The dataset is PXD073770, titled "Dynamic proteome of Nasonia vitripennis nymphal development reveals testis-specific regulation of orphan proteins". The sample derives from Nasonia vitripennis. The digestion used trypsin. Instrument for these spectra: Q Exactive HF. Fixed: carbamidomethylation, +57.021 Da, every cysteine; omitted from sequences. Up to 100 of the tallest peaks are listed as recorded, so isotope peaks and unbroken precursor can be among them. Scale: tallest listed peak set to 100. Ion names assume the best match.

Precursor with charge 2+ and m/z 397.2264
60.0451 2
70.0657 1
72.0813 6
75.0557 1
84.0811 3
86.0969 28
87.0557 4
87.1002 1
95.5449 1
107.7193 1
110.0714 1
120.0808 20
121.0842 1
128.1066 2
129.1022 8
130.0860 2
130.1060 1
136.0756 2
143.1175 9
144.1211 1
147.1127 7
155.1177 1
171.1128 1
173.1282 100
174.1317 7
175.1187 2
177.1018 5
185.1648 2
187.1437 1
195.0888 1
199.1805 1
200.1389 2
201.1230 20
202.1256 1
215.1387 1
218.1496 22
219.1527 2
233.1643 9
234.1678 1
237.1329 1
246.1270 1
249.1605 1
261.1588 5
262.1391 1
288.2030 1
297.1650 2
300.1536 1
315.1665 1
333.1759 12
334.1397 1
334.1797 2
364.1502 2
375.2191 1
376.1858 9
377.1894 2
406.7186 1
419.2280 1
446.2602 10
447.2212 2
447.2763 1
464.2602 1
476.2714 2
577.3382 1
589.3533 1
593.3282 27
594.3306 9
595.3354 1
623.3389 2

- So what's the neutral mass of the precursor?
  With 1.00728 as the proton mass, (m/z − 1.00728) × 2 = 792.438 Da.

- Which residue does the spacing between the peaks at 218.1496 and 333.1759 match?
  That is a gap of 115.0263, so it matches aspartate (D) (residue mass 115.0269).

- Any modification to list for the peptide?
  Negative.

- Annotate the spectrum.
  60.0451 is a1, 84.0811 is imm. K-NH3, 86.0969 is imm. L/I, 87.1002 is imm. L/I 13C, 120.0808 is imm. F, 121.0842 is imm. F 13C, 129.1022 is y1-H2O, 130.0860 is y1-NH3, 130.1060 is y1-H2O 13C, 147.1127 is y1, 173.1282 is a2, 174.1317 is a2 13C, 200.1389 is y2-H2O, 201.1230 is b2, 202.1256 is b2 13C, 218.1496 is y2, 219.1527 is y2 13C, 233.1643 is internal LF-CO, 234.1678 is internal LF-CO 13C, 261.1588 is internal LF, 297.1650 is y5^2, 300.1536 is internal LDA, 315.1665 is y3-H2O, 333.1759 is y3, 334.1797 is y3 13C, 376.1858 is internal FLD, 377.1894 is internal FLD 13C, 446.2602 is y4, 447.2212 is internal FLDA, 593.3282 is y5, 594.3306 is y5 13C, 595.3354 is y5 13C2

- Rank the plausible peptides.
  {"SLFLDAK": "high"}

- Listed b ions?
  b2.